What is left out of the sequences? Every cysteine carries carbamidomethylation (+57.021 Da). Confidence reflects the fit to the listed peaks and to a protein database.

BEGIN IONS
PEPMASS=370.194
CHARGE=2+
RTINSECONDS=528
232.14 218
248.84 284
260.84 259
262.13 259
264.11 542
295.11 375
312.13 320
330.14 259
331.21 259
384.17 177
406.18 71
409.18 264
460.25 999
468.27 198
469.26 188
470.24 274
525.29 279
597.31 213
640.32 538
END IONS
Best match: VDGHVGR
Conf.: confident
Mods: none; Molecular formula: C30H50N12O10; Explained intensity: 26%; Organism: Caulobacter vibrioides; Measured neutral mass: 738.373 Da
Peak labels: 331.21 is y3 | 468.27 is y4 | 525.29 is y5 | 640.32 is y6 | 409.18 is b4

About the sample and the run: This sample is of Caulobacter vibrioides NA1000 origin. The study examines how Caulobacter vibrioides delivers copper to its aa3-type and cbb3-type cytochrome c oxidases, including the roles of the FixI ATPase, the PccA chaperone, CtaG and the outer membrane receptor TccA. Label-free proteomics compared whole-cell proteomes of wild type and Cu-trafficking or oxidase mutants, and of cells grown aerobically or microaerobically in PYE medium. Sample details: strain: NA1000; material: whole cells. The digesting enzyme was trypsin. Note that the instrument was timsTOF Pro.